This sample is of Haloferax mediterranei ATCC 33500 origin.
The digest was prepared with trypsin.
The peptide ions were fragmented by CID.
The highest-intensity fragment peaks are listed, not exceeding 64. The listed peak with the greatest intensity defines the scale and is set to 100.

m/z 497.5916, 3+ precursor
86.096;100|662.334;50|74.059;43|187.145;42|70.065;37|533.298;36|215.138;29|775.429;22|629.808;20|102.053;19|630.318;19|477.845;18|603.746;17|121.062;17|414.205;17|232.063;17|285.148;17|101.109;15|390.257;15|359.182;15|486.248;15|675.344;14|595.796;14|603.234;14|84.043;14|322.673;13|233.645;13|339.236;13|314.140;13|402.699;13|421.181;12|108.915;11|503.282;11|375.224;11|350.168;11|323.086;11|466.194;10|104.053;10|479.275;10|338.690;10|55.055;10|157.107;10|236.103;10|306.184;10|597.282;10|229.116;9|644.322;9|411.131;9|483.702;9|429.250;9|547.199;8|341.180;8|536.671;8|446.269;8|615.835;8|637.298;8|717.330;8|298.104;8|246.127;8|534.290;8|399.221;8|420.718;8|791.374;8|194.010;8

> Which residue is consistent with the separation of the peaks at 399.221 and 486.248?
Observed 87.027, residue mass 87.032, matched to serine (S).

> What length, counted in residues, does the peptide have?
14 amino acid residues.

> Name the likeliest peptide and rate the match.
TISPSETLESAVEK
How sure: 99%
Lower-ranked matches: none

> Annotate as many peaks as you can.
70.065 is P immonium; 74.059 is y1^2+; 84.043 is E-H2O immonium; 86.096 is L/I immonium; 187.145 is a2; 215.138 is b2; 229.116 is internal-VE; 375.224 is y3; 399.221 is b4; 446.269 is y4; 486.248 is b5; 533.298 is y5; 597.282 is b6-H2O; 629.808 is y12-H2O^2+; 644.322 is y6-H2O; 662.334 is y6; 775.429 is y7

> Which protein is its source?
Signal transduction protein with CBS domains (cbs_3, I3RA86), residues 294 to 307 (other genes whose proteins hold it: 1).

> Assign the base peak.
m/z 86.096 corresponds to L/I immonium, i.e. the immonium ion of leucine or isoleucine.

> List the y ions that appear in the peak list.
y1, y3, y4, y5, y6 and y7.